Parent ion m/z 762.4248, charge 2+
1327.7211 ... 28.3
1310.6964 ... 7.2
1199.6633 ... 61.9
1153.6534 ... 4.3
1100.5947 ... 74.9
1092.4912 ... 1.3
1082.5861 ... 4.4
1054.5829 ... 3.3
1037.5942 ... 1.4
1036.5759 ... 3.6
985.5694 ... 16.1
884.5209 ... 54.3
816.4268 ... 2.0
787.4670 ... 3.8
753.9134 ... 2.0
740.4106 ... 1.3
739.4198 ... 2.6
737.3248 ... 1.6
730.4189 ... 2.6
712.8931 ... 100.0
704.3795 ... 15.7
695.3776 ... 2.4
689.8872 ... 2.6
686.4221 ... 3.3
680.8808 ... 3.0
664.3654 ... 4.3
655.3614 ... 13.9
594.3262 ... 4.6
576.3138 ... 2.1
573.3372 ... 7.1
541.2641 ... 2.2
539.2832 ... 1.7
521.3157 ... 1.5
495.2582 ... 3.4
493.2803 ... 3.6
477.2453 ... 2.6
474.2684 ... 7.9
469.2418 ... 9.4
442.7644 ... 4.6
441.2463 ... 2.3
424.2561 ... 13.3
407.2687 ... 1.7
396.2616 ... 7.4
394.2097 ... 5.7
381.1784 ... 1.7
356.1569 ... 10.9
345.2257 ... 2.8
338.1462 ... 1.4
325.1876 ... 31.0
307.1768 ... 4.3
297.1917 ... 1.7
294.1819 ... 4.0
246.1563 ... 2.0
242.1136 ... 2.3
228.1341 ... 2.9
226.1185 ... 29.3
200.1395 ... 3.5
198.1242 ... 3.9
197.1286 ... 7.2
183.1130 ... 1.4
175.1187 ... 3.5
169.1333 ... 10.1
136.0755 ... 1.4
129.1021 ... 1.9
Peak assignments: y1 +R (175.1187), y2 +A (246.1563), y3 +V (345.2257), y4 +E (474.2684), y5 +V (573.3372), y6 +L (686.4221), y7 +T (787.4670), y8 +P (884.5209), y8++ (442.7644), y9 +T (985.5694), y10 +S(+27.99) (1100.5947), y11 +V (1199.6633), y12 +Q (1327.7211), y12++ (664.3654), y13++ +P (712.8931), b2 +VP (197.1286), b3 +Q (325.1876), b4 +V (424.2561), b5 +S(+27.99) (539.2832), y10-H2O (1082.5861), y12-NH3 (1310.6964), y12-H2O++ (655.3614), y13-NH3++ (704.3795), b3-H2O (307.1768), a2 (169.1333), a3 (297.1917), a4 (396.2616), parent-NH3++ (753.9134), internal PQ-CO (198.1242), internal QV-CO (200.1395), internal PQ (226.1185), internal QV (228.1341), internal PQVS(+27.99)T (541.2641)
Proposed sequence: VPQVS(+27.99)TPTLVEVAR
Probability: 0.90
Mods: formylation on S5
Elemental formula: C67H114N18O22
Theoretical neutral mass: 1522.8355 Da
Precursor mass error: -0.3 ppm
Bond coverage: 13 of 13
Observed mass: 1522.835 Da

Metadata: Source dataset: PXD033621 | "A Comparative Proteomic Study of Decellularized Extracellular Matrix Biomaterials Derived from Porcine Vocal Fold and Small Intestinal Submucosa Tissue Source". Sample origin: Sus scrofa. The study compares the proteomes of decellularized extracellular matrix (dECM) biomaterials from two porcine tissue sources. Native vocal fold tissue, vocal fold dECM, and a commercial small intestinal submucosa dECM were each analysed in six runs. Sample details: material: vocal fold; treatment: native (not decellularized). The protein sample was treated with trypsin for digestion. The experiment used Orbitrap Fusion as its mass spectrometer.